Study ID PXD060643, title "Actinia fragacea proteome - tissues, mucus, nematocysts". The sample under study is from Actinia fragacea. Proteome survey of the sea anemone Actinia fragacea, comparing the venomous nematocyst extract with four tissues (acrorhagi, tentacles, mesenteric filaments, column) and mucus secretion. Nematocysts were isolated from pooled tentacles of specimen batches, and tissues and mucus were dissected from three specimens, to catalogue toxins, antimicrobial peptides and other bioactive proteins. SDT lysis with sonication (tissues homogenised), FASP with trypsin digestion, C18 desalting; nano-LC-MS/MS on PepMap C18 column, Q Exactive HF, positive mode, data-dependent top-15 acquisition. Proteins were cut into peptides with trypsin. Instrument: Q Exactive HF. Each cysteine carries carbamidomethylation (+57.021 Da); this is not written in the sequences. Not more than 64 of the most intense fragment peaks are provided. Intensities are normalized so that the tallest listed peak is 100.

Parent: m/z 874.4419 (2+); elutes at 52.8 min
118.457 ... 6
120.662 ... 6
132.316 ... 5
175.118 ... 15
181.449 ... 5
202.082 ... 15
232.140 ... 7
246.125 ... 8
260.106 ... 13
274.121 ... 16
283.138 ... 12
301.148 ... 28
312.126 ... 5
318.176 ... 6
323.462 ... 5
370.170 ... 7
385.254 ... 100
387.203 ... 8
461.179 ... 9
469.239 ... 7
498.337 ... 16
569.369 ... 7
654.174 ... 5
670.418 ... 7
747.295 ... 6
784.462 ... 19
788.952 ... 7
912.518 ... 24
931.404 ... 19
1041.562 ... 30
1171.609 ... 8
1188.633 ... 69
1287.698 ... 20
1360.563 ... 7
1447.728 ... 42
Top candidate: NSVCVFEQNTAIPLR
ID confidence: secure
PTMs: only the fixed ones
Elemental formula: C75H122N22O24S
Calculated mass: 1746.8723 Da
Share of listed intensity explained: 76%
Backbone bonds with an ion: 12 of 14
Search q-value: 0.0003
Protein match: Amine oxidase (LOC116308551, A0A6P8J5B0)
Precursor neutral mass: 1746.869 Da
Residues the ladder does not order: N1-S2, P13-L14
Annotated peaks: 175.12: y1+, 385.25: y3+, 498.34: y4+, 569.37: y5+, 670.42: y6+, 784.46: y7+, 912.52: y8+, 1041.56: y9+, 1188.63: y10+, 1287.70: y11+, 1447.73: y12+, 202.08: b2+, 301.15: b3+, 461.18: b4+, 1171.61: y10-NH3+, 283.14: b3-H2O+, 260.11: VC internal